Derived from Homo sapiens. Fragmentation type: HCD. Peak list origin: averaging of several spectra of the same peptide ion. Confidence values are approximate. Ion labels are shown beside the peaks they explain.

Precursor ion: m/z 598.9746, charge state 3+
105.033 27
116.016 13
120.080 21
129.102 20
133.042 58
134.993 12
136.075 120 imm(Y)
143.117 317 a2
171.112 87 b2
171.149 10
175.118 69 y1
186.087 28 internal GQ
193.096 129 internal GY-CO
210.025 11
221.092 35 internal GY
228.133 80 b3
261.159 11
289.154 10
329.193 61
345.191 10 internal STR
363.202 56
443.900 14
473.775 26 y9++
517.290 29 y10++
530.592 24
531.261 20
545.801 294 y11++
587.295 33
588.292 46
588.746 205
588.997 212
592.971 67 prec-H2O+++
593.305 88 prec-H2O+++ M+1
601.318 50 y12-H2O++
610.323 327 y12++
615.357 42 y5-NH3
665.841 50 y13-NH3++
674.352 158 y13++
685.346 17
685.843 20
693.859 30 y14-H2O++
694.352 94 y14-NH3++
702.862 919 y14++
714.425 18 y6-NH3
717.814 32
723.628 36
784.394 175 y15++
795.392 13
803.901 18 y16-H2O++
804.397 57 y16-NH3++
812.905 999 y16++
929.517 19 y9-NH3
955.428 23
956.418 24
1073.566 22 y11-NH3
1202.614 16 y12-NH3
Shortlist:
* GIGYGQEGSSGAVSTRIR [secure]
PTMs: none; Formula: C74H123N25O27; Monoisotopic mass: 1793.9020 Da; Share of listed intensity explained: 81%; Backbone bonds with an ion: 9 of 17; Residues whose order the peaks leave open: G1-I2, S10-I17